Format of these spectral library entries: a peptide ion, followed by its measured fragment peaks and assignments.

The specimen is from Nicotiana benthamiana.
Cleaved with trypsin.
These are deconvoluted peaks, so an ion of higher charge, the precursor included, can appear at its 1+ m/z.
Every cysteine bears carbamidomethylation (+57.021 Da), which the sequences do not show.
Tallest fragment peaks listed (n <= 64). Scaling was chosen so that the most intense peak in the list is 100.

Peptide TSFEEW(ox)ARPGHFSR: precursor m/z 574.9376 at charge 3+
[101.071,3%]; [102.055,3%] "imm. E"
[110.071,3%] "imm. H"; [116.071,6%]
[120.081,30%] "imm. F"; [129.102,7%]
[130.086,2%]; [136.076,8%]
[143.081,5%]; [143.118,6%]
[147.113,8%]; [161.092,21%] "a2"
[169.097,2%]; [171.113,3%]
[175.119,9%] "y1"; [187.107,4%]
[189.087,13%] "b2"; [201.123,7%]
[207.113,5%]; [215.139,3%]
[229.118,3%]; [243.134,2%]
[249.124,5%] "internal-FE-CO"; [249.159,5%]
[277.118,6%] "internal-FE"; [283.111,9%]
[311.106,12%]; [318.145,5%] "b3-H2O"
[330.169,2%]; [371.193,2%]
[371.240,5%]; [376.149,3%]
[383.229,2%]; [401.239,7%]
[440.148,14%]; [490.722,3%]
[497.281,3%]; [609.805,2%]
[700.352,9%] "y6"; [710.419,43%]
[744.387,6%]; [778.458,5%]
[839.463,9%]; [856.453,3%] "y7"
[873.429,3%]; [892.487,3%]
[927.489,8%] "y8"; [1002.524,3%]
[1012.512,2%]; [1067.556,3%]
[1085.562,9%]; [1094.529,5%]
[1111.554,49%] "y9-H2O"; [1129.563,30%] "y9"
[1240.595,10%] "y10-H2O"; [1258.606,39%] "y10"
[1347.642,5%]; [1369.633,13%] "y11-H2O"
[1387.649,61%] "y11"; [1460.727,3%]
[1516.702,8%] "y12-H2O"; [1534.717,100%] "y12"
[1603.741,6%] "y13-H2O"; [1621.750,41%] "y13"
Estimated confidence: 90%

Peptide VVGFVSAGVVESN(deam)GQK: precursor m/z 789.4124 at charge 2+
[120.081,8%] "imm. F"; [129.102,8%] "y1-H2O"
[136.075,2%]; [147.113,4%] "y1"
[171.149,35%] "a2"; [175.119,3%]
[177.102,6%] "internal-GF-CO"; [187.108,2%] "internal-VS"
[199.144,27%] "b2"; [205.097,8%] "internal-GF"
[219.149,3%] "internal-FV-CO"; [240.134,2%]
[247.144,2%] "internal-FV"; [256.165,28%] "b3"
[259.144,3%]; [276.171,2%]
[301.191,3%]; [304.165,23%] "internal-VGF"
[315.166,4%] "y3-NH3"; [325.187,2%]
[332.192,14%] "y3"; [358.212,3%]
[373.186,2%]; [375.239,37%] "a4"
[391.197,2%] "internal-GFVS"; [396.224,5%]
[403.234,37%] "b4"; [414.234,4%]
[444.224,4%]; [447.219,15%] "y4"
[457.281,4%]; [462.234,2%]
[472.254,4%]; [474.308,6%] "a5"
[490.260,2%]; [502.300,6%] "b5"
[519.258,2%]; [534.251,18%] "y5"
[543.291,3%]; [561.303,5%]
[575.330,2%]; [618.326,3%]
[645.283,3%] "y6-H2O"; [660.370,2%] "b7"
[663.294,20%] "y6"; [717.391,4%] "b8"
[762.361,30%] "y7"; [816.460,2%] "b9"
[861.430,9%] "y8"; [900.443,2%] "y9-H2O"
[918.451,51%] "y9"; [944.529,4%]
[976.479,4%]; [989.487,26%] "y10"
[1058.511,5%] "y11-H2O"; [1059.501,3%] "y11-NH3"
[1076.520,100%] "y11"; [1157.580,3%] "y12-H2O"
[1175.589,43%] "y12"; [1322.659,3%] "y13"
[1336.585,2%]; [1352.720,6%]
[1361.670,2%] "y14-H2O"; [1379.679,35%] "y14"
Estimated confidence: 99%